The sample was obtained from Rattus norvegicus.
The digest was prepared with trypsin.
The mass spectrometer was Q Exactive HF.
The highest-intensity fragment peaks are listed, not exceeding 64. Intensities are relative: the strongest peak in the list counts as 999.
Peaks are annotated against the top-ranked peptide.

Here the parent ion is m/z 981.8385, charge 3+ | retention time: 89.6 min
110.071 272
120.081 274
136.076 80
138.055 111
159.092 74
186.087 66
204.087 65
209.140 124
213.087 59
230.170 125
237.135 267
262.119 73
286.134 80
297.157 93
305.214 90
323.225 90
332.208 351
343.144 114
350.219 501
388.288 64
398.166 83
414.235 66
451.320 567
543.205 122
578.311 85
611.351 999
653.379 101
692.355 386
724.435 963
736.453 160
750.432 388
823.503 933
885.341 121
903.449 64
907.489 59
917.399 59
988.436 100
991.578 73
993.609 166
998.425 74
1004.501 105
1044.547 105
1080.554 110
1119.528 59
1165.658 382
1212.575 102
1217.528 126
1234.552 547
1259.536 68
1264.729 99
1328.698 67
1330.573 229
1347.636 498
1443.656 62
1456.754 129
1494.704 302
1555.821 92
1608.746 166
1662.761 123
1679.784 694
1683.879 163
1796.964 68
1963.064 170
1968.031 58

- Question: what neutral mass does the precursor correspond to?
  With 1.00728 as the proton mass, (m/z − 1.00728) × 3 = 2942.494 Da.

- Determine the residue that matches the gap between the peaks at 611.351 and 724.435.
  Observed 113.084, residue mass 113.084, matched to leucine or isoleucine (L/I).

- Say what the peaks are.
    110.071 Imm-H
  120.081 Imm-F
  186.087 internal NA
  209.140 a2
  237.135 b2
  262.119 internal FN
  305.214 tag ion
  332.208 b3-H2O
  343.144 internal PMN
  350.219 b3
  451.320 y1
  543.205 internal PNTDD
  578.311 b5
  611.351 y2
  692.355 b6
  724.435 y3
  823.503 y4
  903.449 b8
  993.609 y6
  1004.501 b9
  1119.528 b10
  1165.658 y8
  1217.528 b11-NH3
  1234.552 b11
  1264.729 y9
  1347.636 b12
  1494.704 b13
  1608.746 b14
  1662.761 b15-NH3
  1679.784 b15

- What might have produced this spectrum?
  HVIPMNPNTDDLFNAVGDGIVLC[+57.0215]K[+304.2071]
Confidence: high

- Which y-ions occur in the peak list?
  y1, y2, y3, y4, y6, y8 and y9.

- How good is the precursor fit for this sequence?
  Taking 981.8391 as the calculated m/z, the error equals -0.6 ppm.

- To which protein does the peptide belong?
  Lymphocyte cytosolic protein 1 (Lcp1, A0A8I6G984), residues 234 to 257.

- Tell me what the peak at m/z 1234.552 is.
  m/z 1234.552, ion b11, the first 11 residues (HVIPMNPNTDD), charge 1+.